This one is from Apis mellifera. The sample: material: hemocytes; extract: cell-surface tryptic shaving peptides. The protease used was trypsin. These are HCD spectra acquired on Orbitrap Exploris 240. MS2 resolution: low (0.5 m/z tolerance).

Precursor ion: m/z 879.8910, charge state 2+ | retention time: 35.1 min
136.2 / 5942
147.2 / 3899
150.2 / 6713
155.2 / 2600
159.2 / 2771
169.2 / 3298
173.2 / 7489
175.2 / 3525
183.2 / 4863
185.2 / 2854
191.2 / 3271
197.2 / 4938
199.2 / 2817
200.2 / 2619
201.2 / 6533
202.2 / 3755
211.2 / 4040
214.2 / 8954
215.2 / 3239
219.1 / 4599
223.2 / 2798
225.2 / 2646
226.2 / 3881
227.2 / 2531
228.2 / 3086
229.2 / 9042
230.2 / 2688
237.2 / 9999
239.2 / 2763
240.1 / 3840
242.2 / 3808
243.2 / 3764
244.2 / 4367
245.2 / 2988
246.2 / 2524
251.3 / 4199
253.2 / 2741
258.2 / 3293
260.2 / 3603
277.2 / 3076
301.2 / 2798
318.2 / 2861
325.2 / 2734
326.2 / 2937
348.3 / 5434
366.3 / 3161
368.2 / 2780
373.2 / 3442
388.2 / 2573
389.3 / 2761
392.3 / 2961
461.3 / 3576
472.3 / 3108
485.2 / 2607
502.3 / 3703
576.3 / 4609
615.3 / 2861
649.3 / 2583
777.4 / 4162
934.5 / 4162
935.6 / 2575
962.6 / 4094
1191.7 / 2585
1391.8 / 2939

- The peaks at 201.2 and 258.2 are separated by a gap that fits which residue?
  Peak-to-peak difference 57.0; matches glycine (G), residue mass 57.0.

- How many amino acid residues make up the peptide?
  A total of 16 residues.

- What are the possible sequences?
  LSGDQNPLHIDSNMSM
Probability correct: 99%

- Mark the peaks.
  y1 +M at 150.2; y2 +S at 237.2; y3 +M at 368.2; y8 at 934.5; b2 +LS at 201.2; b3 +G at 258.2; b4 +D at 373.2; b6 +QN at 615.3; b9 +PLH at 962.6; b13 at 1391.8; b2-H2O at 183.2; a2 at 173.2; y8 M+1 at 935.6

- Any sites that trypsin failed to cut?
  No missed cleavages.